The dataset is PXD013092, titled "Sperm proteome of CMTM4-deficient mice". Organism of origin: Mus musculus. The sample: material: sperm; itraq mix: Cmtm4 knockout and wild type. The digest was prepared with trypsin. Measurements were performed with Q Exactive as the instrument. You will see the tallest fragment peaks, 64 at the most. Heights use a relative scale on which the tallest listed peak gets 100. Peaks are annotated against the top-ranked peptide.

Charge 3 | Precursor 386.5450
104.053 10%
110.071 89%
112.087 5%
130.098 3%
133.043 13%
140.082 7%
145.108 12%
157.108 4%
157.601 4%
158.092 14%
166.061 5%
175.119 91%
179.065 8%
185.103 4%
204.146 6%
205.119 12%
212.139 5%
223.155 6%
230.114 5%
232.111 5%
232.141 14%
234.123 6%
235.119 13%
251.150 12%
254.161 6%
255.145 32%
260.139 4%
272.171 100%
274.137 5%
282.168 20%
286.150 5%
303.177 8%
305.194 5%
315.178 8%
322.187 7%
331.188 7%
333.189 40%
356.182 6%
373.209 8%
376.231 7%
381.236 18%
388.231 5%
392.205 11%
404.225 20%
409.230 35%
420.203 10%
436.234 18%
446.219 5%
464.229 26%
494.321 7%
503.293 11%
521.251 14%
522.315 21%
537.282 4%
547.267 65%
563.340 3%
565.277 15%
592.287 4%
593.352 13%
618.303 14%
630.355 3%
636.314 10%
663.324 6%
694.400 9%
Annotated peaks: 175.119 -> y_1, 272.171 -> y_2, 409.230 -> y_3, 205.119 -> y_3 2+, 522.315 -> y_4, 593.352 -> y_5, 694.400 -> y_6, 232.141 -> b_1, 333.189 -> b_2, 464.229 -> b_3, 565.277 -> b_4, 636.314 -> b_5, 157.108 -> y_1-H2O, 158.092 -> y_1-NH3, 254.161 -> y_2-H2O, 255.145 -> y_2-NH3, 392.205 -> y_3-NH3, 315.178 -> b_2-H2O, 446.219 -> b_3-H2O, 547.267 -> b_4-H2O, 618.303 -> b_5-H2O, 204.146 -> a_1, 305.194 -> a_2, 436.234 -> a_3, 537.282 -> a_4, 223.155 -> int LH-CO, 235.119 -> int HP, 251.150 -> int LH, 322.187 -> int ALH, 104.053 -> imm M, 110.071 -> imm H, 112.087 -> imm R-NH3, 145.108 -> cleaved tag
First choice: [+144.1021]-STMTALHPR
Confidence in the match: very strong, 99%
Chemical formula: C46[13C]3H84N15[15N]O14S
Mass error: -1.1 ppm
Matched intensity: 75%
Cleavages seen: 8 of 8
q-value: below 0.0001
Organism: Mus musculus
Measured neutral mass: 1156.613 Da
Residues the ladder does not order: none